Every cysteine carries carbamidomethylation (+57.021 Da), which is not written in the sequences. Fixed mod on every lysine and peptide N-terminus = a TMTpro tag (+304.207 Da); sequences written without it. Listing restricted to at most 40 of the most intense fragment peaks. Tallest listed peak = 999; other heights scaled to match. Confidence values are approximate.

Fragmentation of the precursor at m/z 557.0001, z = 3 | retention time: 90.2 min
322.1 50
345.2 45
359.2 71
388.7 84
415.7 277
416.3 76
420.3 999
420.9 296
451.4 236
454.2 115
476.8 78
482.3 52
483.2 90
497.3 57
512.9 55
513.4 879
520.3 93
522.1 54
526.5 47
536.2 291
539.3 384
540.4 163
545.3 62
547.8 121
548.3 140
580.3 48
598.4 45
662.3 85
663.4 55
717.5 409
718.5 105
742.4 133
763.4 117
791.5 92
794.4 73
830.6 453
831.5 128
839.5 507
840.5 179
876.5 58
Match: VLAELPPELVER
Estimated probability: 0.90
Modifications: only the fixed ones
Calculated mass: 1667.9783 Da
Mass error: +0.1 ppm
Share of listed intensity explained: 42%
Backbone bonds with an ion: 4 of 11
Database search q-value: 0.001
Protein: SyrP-like protein (KY5_0490c, A0A291Q1X4)
Fragment ions:
420.3 → y7++
839.5 → y7
830.6 → b5
717.5 → b4
840.5 → y7 13C
742.4 → y6
831.5 → b5 13C
718.5 → b4 13C
476.8 → y8++
512.9 → b7++

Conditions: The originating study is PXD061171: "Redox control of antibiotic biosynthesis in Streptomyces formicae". The specimen is from Streptomyces formicae. Recorded for this sample: material: whole-cell biomass; medium: SFM agar; time: 5 days growth. The protein sample was treated with trypsin for digestion. Fragmentation by CID; spectra measured on Orbitrap Eclipse. Low-resolution MS/MS; allow 0.5 m/z on fragment masses.